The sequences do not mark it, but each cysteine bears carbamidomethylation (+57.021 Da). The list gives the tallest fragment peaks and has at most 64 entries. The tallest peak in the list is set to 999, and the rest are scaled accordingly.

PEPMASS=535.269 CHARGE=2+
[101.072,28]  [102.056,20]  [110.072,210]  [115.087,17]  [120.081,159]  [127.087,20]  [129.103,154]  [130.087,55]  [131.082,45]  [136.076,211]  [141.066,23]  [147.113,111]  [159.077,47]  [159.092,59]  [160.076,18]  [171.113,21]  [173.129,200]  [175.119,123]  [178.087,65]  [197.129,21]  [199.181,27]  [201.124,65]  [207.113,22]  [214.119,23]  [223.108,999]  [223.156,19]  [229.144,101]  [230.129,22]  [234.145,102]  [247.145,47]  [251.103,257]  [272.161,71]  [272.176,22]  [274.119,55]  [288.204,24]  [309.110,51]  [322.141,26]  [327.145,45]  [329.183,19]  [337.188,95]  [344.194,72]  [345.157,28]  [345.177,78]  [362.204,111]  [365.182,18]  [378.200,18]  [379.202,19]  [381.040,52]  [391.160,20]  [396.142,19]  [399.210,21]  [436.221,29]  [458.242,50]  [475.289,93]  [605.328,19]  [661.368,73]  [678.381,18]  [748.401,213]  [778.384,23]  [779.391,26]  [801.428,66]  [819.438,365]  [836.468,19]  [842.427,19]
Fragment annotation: 101.072 (imm(Q)); 129.103 (y1-H2O); 130.087 (y1-NH3); 131.082 (int AS-CO); 136.076 (imm(Y)); 141.066 (int AS-H2O); 147.113 (y1); 159.077 (int AS); 159.092 (imm(W)); 223.108 (a2); 229.144 (y4-H2O²⁺); 234.145 (y2); 251.103 (b2); 274.119 (int SW); 322.141 (b3); 327.145 (int ASW-H2O); 329.183 (int IQS); 344.194 (y3-H2O); 345.157 (int ASW); 345.177 (y3-NH3); 362.204 (y3); 391.160 (b4-H2O); 458.242 (int ASWI); 475.289 (y4); 661.368 (y5); 748.401 (y6); 801.428 (y7-H2O); 819.438 (y7)
Possible sequences:
1) SYASWIQSK	0.99
Calculated monoisotopic mass: 1068.5240 Da
Intensity explained: 68%
Source protein: Prostasin (PRSS8, Q16651)
Position in protein: 276-284
Species: Homo sapiens
Neutral mass: 1068.523 Da

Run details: Sample source (organism): Homo sapiens. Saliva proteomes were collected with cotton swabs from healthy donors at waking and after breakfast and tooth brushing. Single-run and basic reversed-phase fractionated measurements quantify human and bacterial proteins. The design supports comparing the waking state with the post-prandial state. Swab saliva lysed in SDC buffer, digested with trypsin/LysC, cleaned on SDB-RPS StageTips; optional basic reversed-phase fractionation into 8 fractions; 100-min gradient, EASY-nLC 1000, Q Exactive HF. Sample details: material: saliva; clinical group: healthy; fraction: 1. The fragments were produced by HCD.